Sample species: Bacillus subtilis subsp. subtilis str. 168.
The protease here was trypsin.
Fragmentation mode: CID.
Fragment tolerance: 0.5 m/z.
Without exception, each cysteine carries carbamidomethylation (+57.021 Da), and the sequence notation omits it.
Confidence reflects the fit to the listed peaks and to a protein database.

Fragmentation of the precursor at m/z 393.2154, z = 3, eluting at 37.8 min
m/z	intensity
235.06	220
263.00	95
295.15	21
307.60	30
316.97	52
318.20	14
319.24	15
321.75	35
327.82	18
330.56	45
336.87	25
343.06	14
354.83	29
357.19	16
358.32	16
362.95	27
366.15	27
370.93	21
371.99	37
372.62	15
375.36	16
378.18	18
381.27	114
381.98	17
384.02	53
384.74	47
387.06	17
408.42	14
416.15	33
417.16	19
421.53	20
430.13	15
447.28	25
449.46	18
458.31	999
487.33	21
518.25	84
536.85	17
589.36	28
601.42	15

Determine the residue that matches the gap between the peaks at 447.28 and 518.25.
Gap of 70.97 observed, consistent with residue mass 71.04 for alanine (A).

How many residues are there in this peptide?
The peptide is 11 residues long.

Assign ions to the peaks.
447.28 [y4], 518.25 [y5 +A], 458.31 [y9^2], 263.00 [b2 +DF], 366.15 [b7^2], 235.06 [a2]

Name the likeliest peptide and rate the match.
DFGRIAAQTAK
Confidence: very high, 98%

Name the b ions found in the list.
b2 and b7.

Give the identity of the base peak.
The ion y9^2 gives the peak at m/z 458.31; it corresponds to the last 9 residues (GRIAAQTAK), charge 2+.

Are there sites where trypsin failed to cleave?
Total missed: 1 (after R4).

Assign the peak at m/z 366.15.
What appears at m/z 366.15 is b7^2, namely the first 7 residues (DFGRIAA), charge 2+.